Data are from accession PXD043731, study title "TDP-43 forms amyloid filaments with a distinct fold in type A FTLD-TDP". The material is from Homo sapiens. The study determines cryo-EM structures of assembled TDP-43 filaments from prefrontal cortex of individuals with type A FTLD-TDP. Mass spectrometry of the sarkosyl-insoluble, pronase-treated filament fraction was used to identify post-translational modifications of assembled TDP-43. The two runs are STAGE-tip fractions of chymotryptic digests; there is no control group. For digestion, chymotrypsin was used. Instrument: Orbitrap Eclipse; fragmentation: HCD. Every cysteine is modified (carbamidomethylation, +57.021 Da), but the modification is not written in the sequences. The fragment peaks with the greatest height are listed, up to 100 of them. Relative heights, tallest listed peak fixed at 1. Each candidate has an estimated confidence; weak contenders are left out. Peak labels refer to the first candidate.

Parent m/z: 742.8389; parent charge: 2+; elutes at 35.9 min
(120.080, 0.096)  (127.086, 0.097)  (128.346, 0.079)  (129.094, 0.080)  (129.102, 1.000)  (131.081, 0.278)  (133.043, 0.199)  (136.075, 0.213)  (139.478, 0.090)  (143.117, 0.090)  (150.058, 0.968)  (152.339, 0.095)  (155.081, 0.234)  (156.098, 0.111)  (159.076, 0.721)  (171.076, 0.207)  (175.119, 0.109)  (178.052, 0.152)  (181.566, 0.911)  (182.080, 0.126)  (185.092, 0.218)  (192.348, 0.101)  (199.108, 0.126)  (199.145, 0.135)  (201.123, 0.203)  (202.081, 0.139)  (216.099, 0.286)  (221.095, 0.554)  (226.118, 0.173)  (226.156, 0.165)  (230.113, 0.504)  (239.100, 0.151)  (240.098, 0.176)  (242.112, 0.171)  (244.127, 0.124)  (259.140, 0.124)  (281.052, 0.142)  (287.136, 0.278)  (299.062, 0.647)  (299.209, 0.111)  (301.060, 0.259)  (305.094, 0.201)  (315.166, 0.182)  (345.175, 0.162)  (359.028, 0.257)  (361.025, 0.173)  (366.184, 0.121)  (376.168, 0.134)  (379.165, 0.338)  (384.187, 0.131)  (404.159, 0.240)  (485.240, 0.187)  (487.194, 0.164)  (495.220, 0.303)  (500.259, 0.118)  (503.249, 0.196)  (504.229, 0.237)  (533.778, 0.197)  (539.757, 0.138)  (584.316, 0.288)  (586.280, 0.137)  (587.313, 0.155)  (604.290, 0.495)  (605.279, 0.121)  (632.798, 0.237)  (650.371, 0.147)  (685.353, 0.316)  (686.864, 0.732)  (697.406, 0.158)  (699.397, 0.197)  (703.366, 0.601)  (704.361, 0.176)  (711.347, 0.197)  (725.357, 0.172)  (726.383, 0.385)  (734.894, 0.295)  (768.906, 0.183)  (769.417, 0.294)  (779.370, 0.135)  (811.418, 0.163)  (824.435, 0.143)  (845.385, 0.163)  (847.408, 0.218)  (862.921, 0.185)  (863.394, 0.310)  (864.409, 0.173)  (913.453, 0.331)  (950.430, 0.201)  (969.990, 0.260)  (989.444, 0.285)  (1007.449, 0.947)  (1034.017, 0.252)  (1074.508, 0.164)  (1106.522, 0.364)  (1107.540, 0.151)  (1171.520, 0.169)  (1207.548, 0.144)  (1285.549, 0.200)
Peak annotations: 150.058 y(1) | 221.095 y(2) | 379.165 y(4) | 159.076 b(2) | 503.249 b(5) | 604.290 b(6) | 703.366 b(7) | 863.394 b(8) | 950.430 b(9) | 1007.449 b(10) | 504.229 b(10) 2+ | 1106.522 b(11) | 1207.548 b(12) | 632.798 b(13) 2+ | 242.112 b(3)-H2O | 485.240 b(5)-H2O | 586.280 b(6)-H2O | 685.353 b(7)-H2O | 845.385 b(8)-H2O | 989.444 b(10)-H2O | 495.220 b(10)-H2O 2+ | 131.081 a(2) | 226.118 internal SGV-H2O | 230.113 internal TGA | 244.127 internal SGV | 305.094 internal CSG | 315.166 internal GVTG | 345.175 internal TKD | 404.159 internal VCSG | 133.043 Imm-C(cam)
Proposed sequence: TGTKDTVCSGVTGAM
Posterior probability: 99%
Mods: only the fixed ones; Monoisotopic mass: 1483.6647 Da; Error: -1.0 ppm; Share of listed intensity explained: 41%; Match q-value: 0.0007; From protein: Perilipin-4 (PLIN4, Q96Q06); Organism: Homo sapiens; Peptide ends: one end was not made by the enzyme